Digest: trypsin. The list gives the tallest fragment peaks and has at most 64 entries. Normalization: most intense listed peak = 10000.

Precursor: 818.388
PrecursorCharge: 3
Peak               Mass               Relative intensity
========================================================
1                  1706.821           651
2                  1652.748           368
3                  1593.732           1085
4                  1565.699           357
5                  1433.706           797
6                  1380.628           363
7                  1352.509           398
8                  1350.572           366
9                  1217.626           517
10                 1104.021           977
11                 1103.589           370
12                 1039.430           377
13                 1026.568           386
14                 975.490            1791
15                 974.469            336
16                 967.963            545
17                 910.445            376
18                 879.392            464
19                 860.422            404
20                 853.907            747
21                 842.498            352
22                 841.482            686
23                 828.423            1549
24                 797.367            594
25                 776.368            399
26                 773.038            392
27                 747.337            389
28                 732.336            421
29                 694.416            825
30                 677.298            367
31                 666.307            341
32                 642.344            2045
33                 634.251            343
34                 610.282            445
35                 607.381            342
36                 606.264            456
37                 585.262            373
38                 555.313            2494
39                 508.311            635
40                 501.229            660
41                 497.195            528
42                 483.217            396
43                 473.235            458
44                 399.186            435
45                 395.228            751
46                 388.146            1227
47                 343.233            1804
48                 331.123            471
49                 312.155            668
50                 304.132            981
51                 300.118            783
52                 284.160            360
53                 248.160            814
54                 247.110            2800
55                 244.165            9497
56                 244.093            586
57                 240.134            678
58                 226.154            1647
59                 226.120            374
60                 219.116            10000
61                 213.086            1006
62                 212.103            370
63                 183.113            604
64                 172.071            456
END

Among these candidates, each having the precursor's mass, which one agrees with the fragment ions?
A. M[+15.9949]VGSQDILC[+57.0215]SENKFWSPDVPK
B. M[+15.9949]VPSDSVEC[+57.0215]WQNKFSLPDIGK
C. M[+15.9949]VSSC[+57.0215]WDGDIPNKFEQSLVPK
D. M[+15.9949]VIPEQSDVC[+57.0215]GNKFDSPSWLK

A, peptide M[+15.9949]VGSQDILC[+57.0215]SENKFWSPDVPK. Count the b and y ions that match: 22 for A, 3 for B, 4 for C and 3 for D.

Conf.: 99%
Fragment matches: 219.116 [a2], 244.165 [y2], 247.110 [b2], 555.313 [y5], 642.344 [y6], 343.233 [y3], 975.490 [y8], 226.154 [y2-H2O], 828.423 [y7], 388.146 [int GSQD], 1593.732 [y13], 213.086 [int PD], 304.132 [b3], 1104.021 [y19++], 1433.706 [y12], 300.118 [int SPD], 853.907 [y14++], 240.134 [b3-CH4SO], 312.155 [int PDV], 1706.821 [y14], 183.113 [b2-CH4SO], 797.367 [y13++], 244.093 [int QD], 967.963 [y16++], 1217.626 [y10], 331.123 [int SQD], 399.186 [int SPDV], 860.422 [b8], 747.337 [b7], 910.445 [y15++], 1103.589 [y9], 1350.572 [b12], 634.251 [b6]